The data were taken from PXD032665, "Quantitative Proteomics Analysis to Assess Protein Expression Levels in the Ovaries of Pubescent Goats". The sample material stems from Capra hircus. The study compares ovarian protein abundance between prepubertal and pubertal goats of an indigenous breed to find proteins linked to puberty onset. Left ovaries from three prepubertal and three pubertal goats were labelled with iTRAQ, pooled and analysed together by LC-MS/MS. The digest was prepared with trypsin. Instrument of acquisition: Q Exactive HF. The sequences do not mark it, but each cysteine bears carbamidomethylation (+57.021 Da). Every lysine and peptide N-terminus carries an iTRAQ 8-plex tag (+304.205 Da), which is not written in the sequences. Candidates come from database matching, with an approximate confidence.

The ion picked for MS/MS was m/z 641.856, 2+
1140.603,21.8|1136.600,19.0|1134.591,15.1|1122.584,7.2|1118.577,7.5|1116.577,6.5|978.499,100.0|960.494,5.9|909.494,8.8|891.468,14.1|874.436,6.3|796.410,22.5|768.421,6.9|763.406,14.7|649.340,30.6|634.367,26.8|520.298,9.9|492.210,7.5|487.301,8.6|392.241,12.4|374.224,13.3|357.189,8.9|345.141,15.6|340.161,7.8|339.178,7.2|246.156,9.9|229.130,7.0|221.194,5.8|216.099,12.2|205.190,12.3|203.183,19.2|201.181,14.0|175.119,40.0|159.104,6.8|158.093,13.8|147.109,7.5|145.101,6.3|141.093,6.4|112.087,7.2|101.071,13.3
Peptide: SQEFLQAR
Estimated confidence: 99%
Alternatives: n/a
Calculated monoisotopic mass: 1281.6984 Da
Intensity explained: 45%
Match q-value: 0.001
Protein's organism: Capra hircus
Neutral mass: 1281.697 Da
Explained peaks: Imm-Q (101.07) | Imm-R-17 (112.09) | y1-17 (158.09) | y1 (175.12) | y2-17 (229.13) | y2 (246.16) | y3-17 (357.19) | b1 (392.24) | y4 (487.30) | b2 (520.30) | y5 (634.37) | b3 (649.34) | y6 (763.41) | a4 (768.42) | b4 (796.41) | y7-17 (874.44) | y7 (891.47) | b5 (909.49)